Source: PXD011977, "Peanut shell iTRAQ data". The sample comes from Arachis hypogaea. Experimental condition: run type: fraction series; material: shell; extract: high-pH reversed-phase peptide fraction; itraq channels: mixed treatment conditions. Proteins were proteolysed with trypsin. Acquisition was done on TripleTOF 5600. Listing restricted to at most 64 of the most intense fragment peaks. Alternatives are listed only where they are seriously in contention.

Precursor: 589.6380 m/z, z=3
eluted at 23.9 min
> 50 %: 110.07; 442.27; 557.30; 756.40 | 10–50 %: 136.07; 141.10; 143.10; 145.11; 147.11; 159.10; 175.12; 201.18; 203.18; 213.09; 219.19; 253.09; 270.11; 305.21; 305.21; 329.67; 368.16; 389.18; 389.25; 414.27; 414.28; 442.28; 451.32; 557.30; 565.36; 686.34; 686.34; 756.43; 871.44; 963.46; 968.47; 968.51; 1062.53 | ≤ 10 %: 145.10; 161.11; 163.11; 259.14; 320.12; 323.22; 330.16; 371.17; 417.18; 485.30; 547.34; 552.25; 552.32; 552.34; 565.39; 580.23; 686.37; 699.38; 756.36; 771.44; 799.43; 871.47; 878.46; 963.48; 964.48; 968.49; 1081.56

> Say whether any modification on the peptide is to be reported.
Yes. Modification(s): an iTRAQ 8-plex tag on the N-terminus and deamidation on N6.

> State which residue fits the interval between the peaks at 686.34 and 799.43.
The observed gap, 113.09, agrees with the residue mass of leucine or isoleucine (L/I), 113.08.

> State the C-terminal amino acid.
R = arginine.

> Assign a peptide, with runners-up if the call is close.
(itraq8)-HDELPN(deam)GFYITR - very strong, 99%

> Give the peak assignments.
imm H at 110.07, imm Y at 136.07, y1 at 175.12, PN(deam) internal at 213.09, y2-NH3 at 259.14, PN(deam)G internal at 270.11, N(deam)GF internal at 320.12, GFY internal at 368.16, y3 at 389.25, a1 at 414.28, b1 at 442.27, y4 at 552.32, b2 at 557.30, b3 at 686.34, y5 at 699.38, y6 at 756.40, b4 at 799.43, b5-H2O at 878.46, y8 at 968.49, y9 at 1081.56